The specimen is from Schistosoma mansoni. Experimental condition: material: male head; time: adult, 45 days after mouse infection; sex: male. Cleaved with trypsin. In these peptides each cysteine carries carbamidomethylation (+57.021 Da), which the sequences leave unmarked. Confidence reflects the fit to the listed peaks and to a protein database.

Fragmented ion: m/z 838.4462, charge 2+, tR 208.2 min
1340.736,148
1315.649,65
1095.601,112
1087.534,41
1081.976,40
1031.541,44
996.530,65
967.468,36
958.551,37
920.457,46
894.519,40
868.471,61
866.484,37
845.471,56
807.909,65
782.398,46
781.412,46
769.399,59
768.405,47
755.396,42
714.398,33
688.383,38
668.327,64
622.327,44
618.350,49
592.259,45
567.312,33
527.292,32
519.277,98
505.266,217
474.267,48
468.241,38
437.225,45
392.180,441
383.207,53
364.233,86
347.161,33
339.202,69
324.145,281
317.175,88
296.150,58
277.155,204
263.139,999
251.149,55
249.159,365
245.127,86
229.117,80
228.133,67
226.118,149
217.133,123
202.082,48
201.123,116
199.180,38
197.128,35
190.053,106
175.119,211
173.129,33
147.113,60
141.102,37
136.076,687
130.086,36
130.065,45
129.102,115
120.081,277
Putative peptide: YLDLYLIHWPVPF
Assignment confidence: firm
Chemical formula: C87H118N16O18
Calculated mass: 1674.8810 Da
Share of listed intensity explained: 60%
Cleavages seen: 7 of 12
From protein: Aldo-keto reductase, putative (G4LXS0)
Residues: 103-115
Species: Schistosoma mansoni
Observed mass: 1674.878 Da
Residues the ladder does not order: Y1-L2, H8-V11, P12-F13
Marked peaks: [(263.14, "y2 +PF"), (782.40, "y6"), (277.16, "b2 +YL"), (392.18, "b3 +D"), (505.27, "b4 +L"), (668.33, "b5 +Y"), (781.41, "b6 +L"), (245.13, "y2-18"), (249.16, "a2"), (197.13, "int PV"), (201.12, "int LD-28"), (229.12, "int LD"), (251.15, "int IH"), (296.15, "int HW-28"), (324.15, "int HW"), (364.23, "int LIH"), (383.21, "int WPV"), (120.08, "imm. F"), (136.08, "imm. Y")]